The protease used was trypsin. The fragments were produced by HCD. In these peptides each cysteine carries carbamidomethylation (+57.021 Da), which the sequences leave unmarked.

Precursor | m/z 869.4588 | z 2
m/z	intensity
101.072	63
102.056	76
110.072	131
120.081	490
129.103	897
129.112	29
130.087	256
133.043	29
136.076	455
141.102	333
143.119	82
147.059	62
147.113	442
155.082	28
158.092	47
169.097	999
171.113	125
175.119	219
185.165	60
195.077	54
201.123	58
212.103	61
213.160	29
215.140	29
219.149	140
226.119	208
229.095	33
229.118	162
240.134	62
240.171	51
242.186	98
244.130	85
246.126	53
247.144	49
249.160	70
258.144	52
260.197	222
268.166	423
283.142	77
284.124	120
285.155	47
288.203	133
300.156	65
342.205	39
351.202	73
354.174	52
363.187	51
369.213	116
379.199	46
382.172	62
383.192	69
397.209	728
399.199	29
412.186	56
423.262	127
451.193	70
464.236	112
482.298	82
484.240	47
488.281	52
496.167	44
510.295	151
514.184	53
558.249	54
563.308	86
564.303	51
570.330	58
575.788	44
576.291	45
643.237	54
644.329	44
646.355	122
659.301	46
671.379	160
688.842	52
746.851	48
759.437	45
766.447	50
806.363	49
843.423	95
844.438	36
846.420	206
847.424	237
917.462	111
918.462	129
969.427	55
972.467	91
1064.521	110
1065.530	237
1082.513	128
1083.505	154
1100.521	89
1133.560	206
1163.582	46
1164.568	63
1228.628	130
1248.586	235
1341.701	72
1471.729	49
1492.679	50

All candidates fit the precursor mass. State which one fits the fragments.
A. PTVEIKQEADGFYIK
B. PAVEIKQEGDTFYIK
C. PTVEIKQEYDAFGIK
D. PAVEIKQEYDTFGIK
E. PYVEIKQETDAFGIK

Which one? B, PAVEIKQEGDTFYIK. Matched b and y ion counts: 4 for A, 15 for B, 2 for C, 12 for D and 2 for E.

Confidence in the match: 99%
Identified fragments:
- immonium Q, 101.072
- immonium E, 102.056
- immonium F, 120.081
- y1-18, 129.103
- y1-17, 130.087
- immonium Y, 136.076
- a2, 141.102
- internal-AV-28, 143.119
- y1, 147.113
- b2, 169.097
- internal-AV, 171.113
- internal-VE-28, 201.123
- internal-VE, 229.118
- a3, 240.171
- y2-18, 242.186
- y2, 260.197
- b3, 268.166
- internal-AVE, 300.156
- internal-VEI, 342.205
- a4, 369.213
- b4-18, 379.199
- b4, 397.209
- internal-TFY, 412.186
- y3, 423.262
- a5, 482.298
- b5, 510.295
- y4, 570.330
- b11-18(2+), 575.788
- b11-18(2+)+i, 576.291
- y5, 671.379
- b7, 766.447
- y7, 843.423
- y8, 972.467
- y9-18, 1082.513
- y9-17, 1083.505
- y9, 1100.521
- y10, 1228.628
- y11, 1341.701